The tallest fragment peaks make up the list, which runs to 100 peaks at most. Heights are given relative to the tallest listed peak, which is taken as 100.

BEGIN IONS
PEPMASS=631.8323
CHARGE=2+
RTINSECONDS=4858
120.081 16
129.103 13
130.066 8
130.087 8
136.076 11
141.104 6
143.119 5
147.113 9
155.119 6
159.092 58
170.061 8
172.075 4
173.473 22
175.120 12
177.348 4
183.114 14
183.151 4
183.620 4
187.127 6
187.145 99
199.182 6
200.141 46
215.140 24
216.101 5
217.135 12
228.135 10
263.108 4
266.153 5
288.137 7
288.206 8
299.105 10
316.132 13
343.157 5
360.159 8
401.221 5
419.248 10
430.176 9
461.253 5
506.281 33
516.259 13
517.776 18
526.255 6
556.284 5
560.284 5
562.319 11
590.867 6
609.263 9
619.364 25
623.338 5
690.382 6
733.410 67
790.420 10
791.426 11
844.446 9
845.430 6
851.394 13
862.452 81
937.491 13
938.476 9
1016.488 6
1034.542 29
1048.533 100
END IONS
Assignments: 159.092 is immonium W; 175.120 is y1; 187.145 is a2; 200.141 is int. NL-CO; 215.140 is b2; 228.135 is int. NL; 288.137 is int. WE-CO; 288.206 is y2; 316.132 is int. WE; 401.221 is b3; 419.248 is y3; 430.176 is int. WEN; 506.281 is y4; 516.259 is y8-NH3 2+; 619.364 is y5; 733.410 is y6; 844.446 is y7-H2O; 845.430 is y7-NH3; 862.452 is y7; 1048.533 is y8
Hits: {"TLWENLSMIR": 0.99}
Modified residues: none
Molecular formula: C56H91N15O16S
Calculated mass: 1261.6489 Da
Intensity explained: 63%
Bond coverage: 8 of 9
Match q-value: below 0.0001
Source protein: DNA-binding protein SATB1 (Satb1, Q60611)
Protein positions: 544-553
Residues the ladder does not order: T1-L2

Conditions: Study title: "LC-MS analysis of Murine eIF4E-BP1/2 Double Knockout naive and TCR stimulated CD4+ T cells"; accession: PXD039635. The sample was sourced from Mus musculus. Experimental condition: material: CD4+ T cells. Proteolytic enzyme: trypsin. The measurements were made on Orbitrap Fusion.